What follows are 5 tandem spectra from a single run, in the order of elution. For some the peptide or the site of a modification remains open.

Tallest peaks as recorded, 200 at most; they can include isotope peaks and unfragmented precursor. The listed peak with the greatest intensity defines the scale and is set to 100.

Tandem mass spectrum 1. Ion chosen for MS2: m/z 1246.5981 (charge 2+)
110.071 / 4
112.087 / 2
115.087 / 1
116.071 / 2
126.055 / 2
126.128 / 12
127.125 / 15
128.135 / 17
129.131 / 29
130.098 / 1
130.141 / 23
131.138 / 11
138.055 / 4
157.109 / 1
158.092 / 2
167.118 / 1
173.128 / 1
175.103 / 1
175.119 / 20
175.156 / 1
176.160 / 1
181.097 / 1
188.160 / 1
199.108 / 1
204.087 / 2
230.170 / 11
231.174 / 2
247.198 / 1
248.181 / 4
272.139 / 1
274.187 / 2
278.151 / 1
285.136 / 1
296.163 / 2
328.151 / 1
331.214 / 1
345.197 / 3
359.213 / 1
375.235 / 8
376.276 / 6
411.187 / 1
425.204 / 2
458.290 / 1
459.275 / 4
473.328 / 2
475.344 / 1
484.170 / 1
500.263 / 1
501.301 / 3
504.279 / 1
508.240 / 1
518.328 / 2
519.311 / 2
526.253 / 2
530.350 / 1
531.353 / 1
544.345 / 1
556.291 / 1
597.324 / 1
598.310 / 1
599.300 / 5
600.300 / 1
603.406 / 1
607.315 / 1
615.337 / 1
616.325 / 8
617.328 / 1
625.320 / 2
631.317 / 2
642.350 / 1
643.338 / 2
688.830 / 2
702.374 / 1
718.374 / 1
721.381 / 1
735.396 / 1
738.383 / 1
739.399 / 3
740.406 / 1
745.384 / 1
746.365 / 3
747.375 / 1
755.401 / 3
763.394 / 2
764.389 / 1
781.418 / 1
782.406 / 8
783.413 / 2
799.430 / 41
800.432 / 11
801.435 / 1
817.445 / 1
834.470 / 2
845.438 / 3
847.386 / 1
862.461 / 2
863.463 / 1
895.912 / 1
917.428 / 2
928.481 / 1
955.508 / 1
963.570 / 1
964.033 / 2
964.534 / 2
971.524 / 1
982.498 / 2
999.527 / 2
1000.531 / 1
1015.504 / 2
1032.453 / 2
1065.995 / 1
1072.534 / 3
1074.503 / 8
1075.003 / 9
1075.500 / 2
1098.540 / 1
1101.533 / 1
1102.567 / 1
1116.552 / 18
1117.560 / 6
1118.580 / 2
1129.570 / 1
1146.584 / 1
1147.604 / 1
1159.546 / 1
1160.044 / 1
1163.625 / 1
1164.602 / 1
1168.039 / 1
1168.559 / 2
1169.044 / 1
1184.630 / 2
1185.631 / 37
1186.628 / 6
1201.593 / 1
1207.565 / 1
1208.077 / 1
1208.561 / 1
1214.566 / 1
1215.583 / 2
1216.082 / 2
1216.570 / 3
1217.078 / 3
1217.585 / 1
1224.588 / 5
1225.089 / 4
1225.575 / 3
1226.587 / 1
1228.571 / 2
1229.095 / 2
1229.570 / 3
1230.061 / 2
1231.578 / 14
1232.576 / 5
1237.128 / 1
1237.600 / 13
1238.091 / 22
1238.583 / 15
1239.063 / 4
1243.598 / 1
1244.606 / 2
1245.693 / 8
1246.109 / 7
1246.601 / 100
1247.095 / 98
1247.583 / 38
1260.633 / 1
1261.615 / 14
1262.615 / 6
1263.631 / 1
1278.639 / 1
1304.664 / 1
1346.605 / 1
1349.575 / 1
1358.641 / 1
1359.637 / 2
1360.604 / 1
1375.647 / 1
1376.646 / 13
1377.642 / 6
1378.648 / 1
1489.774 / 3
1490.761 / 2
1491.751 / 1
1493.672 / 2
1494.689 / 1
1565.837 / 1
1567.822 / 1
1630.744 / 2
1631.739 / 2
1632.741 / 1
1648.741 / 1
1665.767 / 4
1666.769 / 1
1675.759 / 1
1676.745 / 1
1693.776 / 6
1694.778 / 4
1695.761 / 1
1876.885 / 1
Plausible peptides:
1) (tmt)-N(deam)RDFVHFDDTSEPPTETVR (confidence 0.99)
Matched peaks: 110.07: imm. H | 112.09: imm. R-NH3 | 126.13: reporter ion | 127.13: reporter ion | 128.14: reporter ion | 129.13: reporter ion | 130.14: reporter ion | 131.14: reporter ion | 157.11: y1-H2O | 158.09: y1-NH3 | 175.12: y1 | 181.10: internal PT-H2O | 199.11: internal PT | 230.17: intact tag | 231.17: intact tag+i | 274.19: y2 | 278.15: internal PPT-H2O | 285.14: internal HF | 296.16: internal PPT | 328.15: internal PTE | 345.20: b1 | 375.24: y3 | 411.19: internal SEPP | 425.20: internal EPPT | 501.30: b2 | 504.28: y4 | 526.25: internal PPTET | 598.31: b3-H2O | 599.30: b3-NH3 | 600.30: b3-NH3+i | 616.33: b3 | 617.33: b3+i | 625.32: internal PPTETV | 688.83: b9(2+) | 702.37: y6 | 735.40: a4 | 745.38: b4-H2O | 746.37: b4-NH3 | 747.38: b4-NH3+i | 763.39: b4 | 781.42: y7-H2O | 782.41: y7-NH3 | 783.41: y7-NH3+i | 799.43: y7 | 800.43: y7+i | 801.44: y7+2i | 834.47: a5 | 845.44: b5-NH3 | 847.39: b12(2+) | 862.46: b5 | 863.46: b5+i | 895.91: b13(2+) | 928.48: y8 | 971.52: a6 | 982.50: b6-NH3 | 999.53: b6 | 1000.53: b6+i | 1015.50: y9 | 1066.00: y18-NH3(2+) | 1074.50: y18(2+) | 1075.00: y18(2+)+i | 1075.50: y18(2+)+2i | 1098.54: y10-H2O | 1116.55: y10 | 1117.56: y10+i | 1129.57: b7-NH3 | 1146.58: b7 | 1159.55: b18(2+) | 1160.04: b18(2+)+i | 1231.58: y11 | 1232.58: y11+i | 1237.60: p-H2O(2+) | 1238.09: p-NH3(2+) | 1238.58: p-NH3(2+)+i | 1243.60: b8-H2O | 1244.61: b8-H2O+i | 1246.60: p(2+) | 1247.10: p(2+)+i | 1261.62: b8 | 1262.62: b8+i | 1346.61: y12 | 1358.64: b9-H2O | 1376.65: b9 | 1377.64: b9+i | 1378.65: b9+2i | 1493.67: y13 | 1630.74: y14 | 1631.74: y14+i | 1632.74: y14+2i | 1665.77: a12 | 1666.77: a12+i | 1675.76: b12-H2O | 1693.78: b12 | 1694.78: b12+i | 1876.89: y16

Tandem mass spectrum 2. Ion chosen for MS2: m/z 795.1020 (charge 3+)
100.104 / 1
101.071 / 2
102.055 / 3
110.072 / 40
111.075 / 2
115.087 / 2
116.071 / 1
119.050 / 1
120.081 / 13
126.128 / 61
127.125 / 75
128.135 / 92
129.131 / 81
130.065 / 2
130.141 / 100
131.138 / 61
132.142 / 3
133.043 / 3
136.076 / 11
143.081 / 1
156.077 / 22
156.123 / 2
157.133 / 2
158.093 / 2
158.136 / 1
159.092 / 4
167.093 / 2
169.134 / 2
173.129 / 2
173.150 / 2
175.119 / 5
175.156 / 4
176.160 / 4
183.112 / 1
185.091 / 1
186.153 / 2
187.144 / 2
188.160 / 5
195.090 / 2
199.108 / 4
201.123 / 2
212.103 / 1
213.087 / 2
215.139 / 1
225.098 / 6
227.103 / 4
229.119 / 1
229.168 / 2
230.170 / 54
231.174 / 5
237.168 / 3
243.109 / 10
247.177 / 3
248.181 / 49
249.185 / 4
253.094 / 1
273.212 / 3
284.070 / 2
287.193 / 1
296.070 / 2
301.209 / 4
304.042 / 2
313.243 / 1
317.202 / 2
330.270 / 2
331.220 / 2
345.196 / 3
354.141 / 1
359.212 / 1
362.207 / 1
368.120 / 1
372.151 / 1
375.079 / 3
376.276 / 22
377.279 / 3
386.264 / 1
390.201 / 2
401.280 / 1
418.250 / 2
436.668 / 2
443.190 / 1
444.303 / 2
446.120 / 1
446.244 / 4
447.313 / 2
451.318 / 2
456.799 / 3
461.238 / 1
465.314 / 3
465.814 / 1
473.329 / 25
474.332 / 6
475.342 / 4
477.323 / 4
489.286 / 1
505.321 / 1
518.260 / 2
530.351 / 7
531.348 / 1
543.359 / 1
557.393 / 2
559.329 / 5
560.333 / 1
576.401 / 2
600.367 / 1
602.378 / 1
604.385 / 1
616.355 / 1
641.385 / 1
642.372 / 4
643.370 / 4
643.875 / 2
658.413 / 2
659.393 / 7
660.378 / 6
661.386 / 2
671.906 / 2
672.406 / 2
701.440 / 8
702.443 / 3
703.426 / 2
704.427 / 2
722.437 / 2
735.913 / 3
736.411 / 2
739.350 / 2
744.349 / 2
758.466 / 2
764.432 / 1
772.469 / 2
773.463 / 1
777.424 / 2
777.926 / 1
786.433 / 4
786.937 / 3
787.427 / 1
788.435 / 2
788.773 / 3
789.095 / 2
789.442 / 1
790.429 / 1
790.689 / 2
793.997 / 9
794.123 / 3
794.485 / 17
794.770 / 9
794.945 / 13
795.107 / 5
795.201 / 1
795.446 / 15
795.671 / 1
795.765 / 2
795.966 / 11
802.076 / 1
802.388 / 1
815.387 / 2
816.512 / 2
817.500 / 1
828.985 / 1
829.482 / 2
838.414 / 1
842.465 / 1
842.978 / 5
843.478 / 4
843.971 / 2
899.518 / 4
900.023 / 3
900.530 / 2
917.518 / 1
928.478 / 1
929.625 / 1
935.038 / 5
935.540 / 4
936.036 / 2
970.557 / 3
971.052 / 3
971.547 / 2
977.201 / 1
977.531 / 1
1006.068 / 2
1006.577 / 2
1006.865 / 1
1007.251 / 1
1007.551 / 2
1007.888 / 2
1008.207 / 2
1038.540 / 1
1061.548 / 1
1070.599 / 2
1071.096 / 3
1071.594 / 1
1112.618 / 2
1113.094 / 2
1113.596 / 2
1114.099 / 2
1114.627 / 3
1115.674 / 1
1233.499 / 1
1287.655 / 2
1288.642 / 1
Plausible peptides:
1) (tmt)-C(cam)AGPEALK(tmt)GQTLLAAAESH isolated at M+1 (confidence 0.99)
Matched peaks: 101.07: imm. Q | 102.06: imm. E | 110.07: imm. H | 111.08: imm. H+i | 126.13: reporter ion | 127.13: reporter ion | 128.14: reporter ion | 129.13: reporter ion | 130.14: reporter ion | 131.14: reporter ion | 132.14: reporter ion+i | 133.04: imm. C(cam) | 156.08: y1 | 225.10: y2-H2O | 230.17: intact tag | 231.17: intact tag+i | 243.11: y2 | 354.14: y3-H2O | 362.21: a1 | 372.15: y3 | 390.20: b1 | 443.19: y4 | 461.24: b2 | 518.26: b3 | 735.91: b10(2+) | 736.41: b10(2+)+i | 744.35: b5 | 777.42: b11-H2O(2+) | 777.93: b11-H2O(2+)+i | 786.43: b11(2+) | 786.94: b11(2+)+i | 789.10: p-NH3(3+) | 794.77: p(3+) | 795.11: p(3+)+i | 815.39: b6 | 842.98: b12(2+) | 843.48: b12(2+)+i | 899.52: b13(2+) | 900.02: b13(2+)+i | 900.53: b13(2+)+2i | 928.48: b7 | 935.04: b14(2+) | 935.54: b14(2+)+i | 936.04: b14(2+)+2i | 970.56: b15(2+) | 971.05: b15(2+)+i | 971.55: b15(2+)+2i | 1006.07: b16(2+) | 1006.58: b16(2+)+i | 1070.60: b17(2+) | 1071.10: b17(2+)+i | 1071.59: b17(2+)+2i

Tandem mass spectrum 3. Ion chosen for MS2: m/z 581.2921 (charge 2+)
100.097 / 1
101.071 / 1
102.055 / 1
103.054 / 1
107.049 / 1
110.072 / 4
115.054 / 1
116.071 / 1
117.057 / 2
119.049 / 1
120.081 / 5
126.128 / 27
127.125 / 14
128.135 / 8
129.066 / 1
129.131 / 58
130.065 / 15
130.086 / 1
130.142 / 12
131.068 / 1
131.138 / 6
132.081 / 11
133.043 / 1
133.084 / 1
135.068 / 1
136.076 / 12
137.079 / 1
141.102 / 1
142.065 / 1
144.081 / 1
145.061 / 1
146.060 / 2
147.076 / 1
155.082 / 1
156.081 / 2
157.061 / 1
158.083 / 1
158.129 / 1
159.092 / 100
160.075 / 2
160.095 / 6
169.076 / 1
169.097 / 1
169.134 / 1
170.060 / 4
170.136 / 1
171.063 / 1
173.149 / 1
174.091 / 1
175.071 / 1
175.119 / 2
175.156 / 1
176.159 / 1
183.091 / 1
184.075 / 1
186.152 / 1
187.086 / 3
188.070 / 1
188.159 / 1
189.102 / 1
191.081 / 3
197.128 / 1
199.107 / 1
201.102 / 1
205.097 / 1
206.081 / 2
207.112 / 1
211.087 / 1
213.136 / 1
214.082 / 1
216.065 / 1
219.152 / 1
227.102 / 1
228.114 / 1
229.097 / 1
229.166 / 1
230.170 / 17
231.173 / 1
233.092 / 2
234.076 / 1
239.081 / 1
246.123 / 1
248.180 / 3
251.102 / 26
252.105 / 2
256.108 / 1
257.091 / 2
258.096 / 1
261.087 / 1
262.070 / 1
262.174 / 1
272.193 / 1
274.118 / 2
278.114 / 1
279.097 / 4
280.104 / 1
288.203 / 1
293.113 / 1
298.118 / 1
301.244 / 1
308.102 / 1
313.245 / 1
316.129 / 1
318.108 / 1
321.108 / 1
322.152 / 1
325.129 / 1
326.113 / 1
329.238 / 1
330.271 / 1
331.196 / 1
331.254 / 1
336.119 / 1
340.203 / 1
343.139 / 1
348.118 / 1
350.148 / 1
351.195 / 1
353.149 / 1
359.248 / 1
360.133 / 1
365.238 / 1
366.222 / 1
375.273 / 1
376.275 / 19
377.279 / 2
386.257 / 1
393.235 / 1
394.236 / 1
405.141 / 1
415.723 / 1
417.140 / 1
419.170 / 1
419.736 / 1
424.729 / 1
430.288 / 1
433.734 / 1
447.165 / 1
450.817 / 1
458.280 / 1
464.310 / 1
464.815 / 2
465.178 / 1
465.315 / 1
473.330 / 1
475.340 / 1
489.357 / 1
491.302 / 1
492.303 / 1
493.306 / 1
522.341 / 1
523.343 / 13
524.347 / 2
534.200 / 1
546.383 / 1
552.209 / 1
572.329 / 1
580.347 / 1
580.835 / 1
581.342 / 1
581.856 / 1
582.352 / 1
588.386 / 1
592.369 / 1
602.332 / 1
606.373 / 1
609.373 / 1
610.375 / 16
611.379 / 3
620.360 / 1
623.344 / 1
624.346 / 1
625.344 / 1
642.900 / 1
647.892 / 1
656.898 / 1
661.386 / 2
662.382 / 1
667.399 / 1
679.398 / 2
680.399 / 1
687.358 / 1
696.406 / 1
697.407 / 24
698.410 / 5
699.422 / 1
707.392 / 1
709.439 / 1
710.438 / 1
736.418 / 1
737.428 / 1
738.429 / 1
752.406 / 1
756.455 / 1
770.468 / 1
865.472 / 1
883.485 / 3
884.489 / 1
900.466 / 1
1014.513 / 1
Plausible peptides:
1) DYWSSFK(tmt) (confidence 0.95)
Matched peaks: 120.08: imm. F | 126.13: reporter ion | 127.13: reporter ion | 128.14: reporter ion | 129.13: reporter ion | 130.14: reporter ion | 131.14: reporter ion | 136.08: imm. Y | 137.08: imm. Y+i | 147.08: internal SS-CO | 157.06: internal SS-H2O | 159.09: imm. W | 160.10: imm. W+i | 175.07: internal SS | 230.17: intact tag | 231.17: intact tag+i | 246.12: internal WS-CO | 251.10: a2 | 252.11: a2+i | 256.11: internal WS-H2O | 261.09: b2-H2O | 274.12: internal WS | 279.10: b2 | 322.15: internal YW-CO | 340.20: y4-H2O(2+) | 350.15: internal YW | 359.25: y1-NH3 | 376.28: y1 | 377.28: y1+i | 433.73: y5-NH3(2+) | 447.17: b3-H2O | 465.18: b3 | 523.34: y2 | 524.35: y2+i | 534.20: b4-H2O | 552.21: b4 | 592.37: y3-H2O | 610.38: y3 | 611.38: y3+i | 679.40: y4-H2O | 680.40: y4-H2O+i | 697.41: y4 | 698.41: y4+i | 865.47: y5-H2O | 883.49: y5 | 884.49: y5+i

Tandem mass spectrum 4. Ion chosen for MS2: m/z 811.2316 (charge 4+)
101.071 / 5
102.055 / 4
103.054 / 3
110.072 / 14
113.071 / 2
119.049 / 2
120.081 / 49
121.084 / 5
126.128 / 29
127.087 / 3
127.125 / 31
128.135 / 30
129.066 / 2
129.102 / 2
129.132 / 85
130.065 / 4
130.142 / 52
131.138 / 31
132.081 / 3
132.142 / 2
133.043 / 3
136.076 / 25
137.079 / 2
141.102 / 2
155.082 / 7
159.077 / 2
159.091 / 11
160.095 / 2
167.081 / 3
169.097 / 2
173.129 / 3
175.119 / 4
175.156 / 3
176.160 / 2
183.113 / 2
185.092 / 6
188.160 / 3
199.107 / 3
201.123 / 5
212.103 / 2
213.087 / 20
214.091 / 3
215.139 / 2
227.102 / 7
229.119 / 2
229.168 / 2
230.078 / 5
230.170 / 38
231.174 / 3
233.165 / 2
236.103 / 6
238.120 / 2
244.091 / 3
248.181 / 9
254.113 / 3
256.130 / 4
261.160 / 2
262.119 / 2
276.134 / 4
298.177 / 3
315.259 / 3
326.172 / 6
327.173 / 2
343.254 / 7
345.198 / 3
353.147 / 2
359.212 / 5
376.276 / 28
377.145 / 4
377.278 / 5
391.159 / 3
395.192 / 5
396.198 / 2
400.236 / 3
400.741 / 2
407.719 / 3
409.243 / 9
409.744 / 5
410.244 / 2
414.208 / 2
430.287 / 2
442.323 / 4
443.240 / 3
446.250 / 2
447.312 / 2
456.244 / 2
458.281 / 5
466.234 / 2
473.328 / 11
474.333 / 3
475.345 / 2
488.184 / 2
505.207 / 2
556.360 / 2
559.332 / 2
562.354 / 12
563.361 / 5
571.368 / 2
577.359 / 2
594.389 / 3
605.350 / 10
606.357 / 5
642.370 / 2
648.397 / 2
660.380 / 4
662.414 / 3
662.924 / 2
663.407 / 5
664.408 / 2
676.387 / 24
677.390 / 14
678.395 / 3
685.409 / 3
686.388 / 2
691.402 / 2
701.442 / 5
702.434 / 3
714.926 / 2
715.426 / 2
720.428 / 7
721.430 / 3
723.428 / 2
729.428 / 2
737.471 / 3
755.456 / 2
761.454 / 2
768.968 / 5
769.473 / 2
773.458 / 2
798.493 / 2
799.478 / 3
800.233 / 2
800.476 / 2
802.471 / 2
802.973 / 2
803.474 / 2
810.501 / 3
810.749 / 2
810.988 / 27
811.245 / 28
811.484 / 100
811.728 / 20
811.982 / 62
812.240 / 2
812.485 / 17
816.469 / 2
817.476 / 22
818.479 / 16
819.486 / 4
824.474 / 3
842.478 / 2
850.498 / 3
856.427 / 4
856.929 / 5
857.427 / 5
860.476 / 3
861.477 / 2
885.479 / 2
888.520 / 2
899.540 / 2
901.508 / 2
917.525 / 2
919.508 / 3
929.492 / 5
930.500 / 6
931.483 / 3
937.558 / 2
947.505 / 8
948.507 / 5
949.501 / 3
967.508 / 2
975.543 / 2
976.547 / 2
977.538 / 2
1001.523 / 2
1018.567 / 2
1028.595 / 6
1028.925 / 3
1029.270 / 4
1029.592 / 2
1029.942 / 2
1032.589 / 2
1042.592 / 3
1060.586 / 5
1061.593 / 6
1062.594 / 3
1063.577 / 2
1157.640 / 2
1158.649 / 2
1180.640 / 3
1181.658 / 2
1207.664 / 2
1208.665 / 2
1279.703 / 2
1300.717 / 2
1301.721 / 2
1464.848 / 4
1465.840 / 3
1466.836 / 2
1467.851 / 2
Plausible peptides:
1) (tmt)-DLSPRTVLVLVNYIYFK(tmt)AQWK(tmt) isolated at M+1 (confidence 0.70)
2) (tmt)-DLSPRTVLVLVNYIYFK(tmt)AQ(deam)WK(tmt) (confidence 0.05)
Either deamidation, or the instrument picked a heavier isotope.
Matched peaks (top candidate): 101.07: imm. Q | 120.08: imm. F | 121.08: imm. F+i | 126.13: reporter ion | 127.13: reporter ion | 128.14: reporter ion | 129.13: reporter ion | 130.14: reporter ion | 131.14: reporter ion | 132.14: reporter ion+i | 136.08: imm. Y | 137.08: imm. Y+i | 159.09: imm. W | 160.10: imm. W+i | 230.17: intact tag | 231.17: intact tag+i | 298.18: internal LSP | 345.20: b1 | 376.28: y1 | 377.28: y1+i | 430.29: a2 | 458.28: b2 | 562.35: y2 | 563.36: y2+i | 642.37: b4 | 662.41: b10(2+) | 714.93: y7(2+) | 715.43: y7(2+)+i | 761.45: y4 | 768.97: b12(2+) | 769.47: b12(2+)+i | 810.99: p(4+) | 811.25: p(4+)+i | 850.50: b13(2+) | 899.54: y18(3+) | 901.51: y10-NH3(2+)

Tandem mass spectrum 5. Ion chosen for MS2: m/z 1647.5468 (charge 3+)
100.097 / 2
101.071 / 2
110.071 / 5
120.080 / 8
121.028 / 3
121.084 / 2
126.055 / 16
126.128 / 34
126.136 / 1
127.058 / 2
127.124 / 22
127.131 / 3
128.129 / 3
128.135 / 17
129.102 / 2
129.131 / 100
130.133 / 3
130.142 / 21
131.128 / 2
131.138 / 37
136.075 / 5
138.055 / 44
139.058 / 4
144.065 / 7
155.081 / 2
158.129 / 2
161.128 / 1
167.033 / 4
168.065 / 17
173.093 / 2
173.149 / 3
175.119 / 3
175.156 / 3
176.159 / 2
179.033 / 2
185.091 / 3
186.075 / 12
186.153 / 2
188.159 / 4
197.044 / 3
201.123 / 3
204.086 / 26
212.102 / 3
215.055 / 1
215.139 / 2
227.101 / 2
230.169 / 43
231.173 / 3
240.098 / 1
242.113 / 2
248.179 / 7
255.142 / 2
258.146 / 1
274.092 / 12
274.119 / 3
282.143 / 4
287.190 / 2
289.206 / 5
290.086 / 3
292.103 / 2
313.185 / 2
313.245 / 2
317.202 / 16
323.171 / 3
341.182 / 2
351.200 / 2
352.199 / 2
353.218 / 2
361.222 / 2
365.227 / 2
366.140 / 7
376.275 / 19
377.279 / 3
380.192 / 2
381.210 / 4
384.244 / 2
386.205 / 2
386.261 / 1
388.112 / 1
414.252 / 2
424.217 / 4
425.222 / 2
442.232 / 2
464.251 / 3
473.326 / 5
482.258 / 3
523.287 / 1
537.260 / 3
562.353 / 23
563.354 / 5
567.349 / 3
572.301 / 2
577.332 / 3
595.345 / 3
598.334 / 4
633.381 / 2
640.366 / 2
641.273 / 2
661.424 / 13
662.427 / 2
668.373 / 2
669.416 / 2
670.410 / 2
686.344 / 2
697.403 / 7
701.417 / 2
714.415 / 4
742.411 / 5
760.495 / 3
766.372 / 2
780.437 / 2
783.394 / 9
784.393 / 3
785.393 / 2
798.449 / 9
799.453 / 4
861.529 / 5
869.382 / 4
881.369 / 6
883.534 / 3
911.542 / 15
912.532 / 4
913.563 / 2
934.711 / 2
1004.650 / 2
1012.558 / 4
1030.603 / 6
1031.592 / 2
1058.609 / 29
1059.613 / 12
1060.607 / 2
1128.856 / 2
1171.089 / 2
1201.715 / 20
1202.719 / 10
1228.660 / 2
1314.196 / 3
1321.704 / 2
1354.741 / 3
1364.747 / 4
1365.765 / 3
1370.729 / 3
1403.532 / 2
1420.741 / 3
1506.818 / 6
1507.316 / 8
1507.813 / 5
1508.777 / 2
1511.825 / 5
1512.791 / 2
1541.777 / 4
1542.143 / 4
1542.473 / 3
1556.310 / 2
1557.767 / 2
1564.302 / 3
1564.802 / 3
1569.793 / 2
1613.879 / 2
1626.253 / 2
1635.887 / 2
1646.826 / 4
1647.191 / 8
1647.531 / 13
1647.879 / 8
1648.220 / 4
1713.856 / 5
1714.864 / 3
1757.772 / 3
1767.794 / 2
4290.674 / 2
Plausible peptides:
1) (tmt)-SPPSVTLFPPSTEELN(deam)GNK(tmt)ATLVC(cam)LISDFYPGSVTVVWK(tmt) isolated at M+2 (confidence 0.90)
Matched peaks: 120.08: imm. F | 121.08: imm. F+i | 126.13: reporter ion | 126.14: reporter ion | 127.12: reporter ion | 127.13: reporter ion | 128.13: reporter ion | 128.14: reporter ion | 129.13: reporter ion | 130.13: reporter ion | 130.14: reporter ion | 131.14: reporter ion | 136.08: imm. Y | 230.17: intact tag | 231.17: intact tag+i | 242.11: internal PGS | 282.14: internal PPS | 289.21: a1 | 317.20: b1 | 341.18: internal PGSV | 376.28: y1 | 377.28: y1+i | 381.21: internal PPSV | 386.26: a2 | 414.25: b2 | 482.26: internal PPSVT | 562.35: y2 | 563.35: y2+i | 595.35: internal PPSVTL | 598.33: b4 | 641.27: internal PPSTEE | 661.42: y3 | 662.43: y3+i | 697.40: b5 | 760.50: y4 | 780.44: b6-H2O | 798.45: b6 | 799.45: b6+i | 861.53: y5 | 911.54: b7 | 1030.60: y7-NH3 | 1058.61: b8 | 1059.61: b8+i | 1201.72: y9 | 1202.72: y9+i | 1314.20: b21(2+) | 1321.70: b11-H2O | 1364.75: y10 | 1370.73: b22(2+) | 1506.82: y23(2+) | 1507.32: y23(2+)+i | 1507.81: y23(2+)+2i | 1511.83: y11

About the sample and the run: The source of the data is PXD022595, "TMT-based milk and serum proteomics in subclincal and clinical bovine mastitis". Derived from Bos taurus. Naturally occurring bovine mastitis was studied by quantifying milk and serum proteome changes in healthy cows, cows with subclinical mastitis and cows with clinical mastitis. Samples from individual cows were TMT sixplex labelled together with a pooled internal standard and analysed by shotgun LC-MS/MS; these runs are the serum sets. Sample details: material: serum. The peptides result from digestion with trypsin. Source instrument: Q Exactive.